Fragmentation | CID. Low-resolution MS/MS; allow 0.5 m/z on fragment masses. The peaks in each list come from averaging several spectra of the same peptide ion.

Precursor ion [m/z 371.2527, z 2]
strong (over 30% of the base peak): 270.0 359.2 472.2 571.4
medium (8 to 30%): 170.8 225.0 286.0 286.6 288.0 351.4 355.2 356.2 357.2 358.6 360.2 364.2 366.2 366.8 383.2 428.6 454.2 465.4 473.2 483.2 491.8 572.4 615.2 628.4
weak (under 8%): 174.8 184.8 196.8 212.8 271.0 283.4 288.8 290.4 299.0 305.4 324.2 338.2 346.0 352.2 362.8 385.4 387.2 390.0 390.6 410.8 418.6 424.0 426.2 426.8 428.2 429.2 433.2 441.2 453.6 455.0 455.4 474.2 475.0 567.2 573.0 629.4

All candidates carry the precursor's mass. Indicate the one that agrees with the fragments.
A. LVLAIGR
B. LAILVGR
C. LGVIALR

C, which is LGVIALR. The matched b and y ions number 4 for A, 5 for B and 12 for C.

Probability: 99%
Explained peaks: 270.0 b3, 288.0 y2, 359.2 y3, 360.2 y3 M+1, 383.2 b4, 454.2 b5, 472.2 y4, 473.2 y4 M+1, 567.2 b6, 571.4 y5, 572.4 y5 M+1, 628.4 y6, 629.4 y6 M+1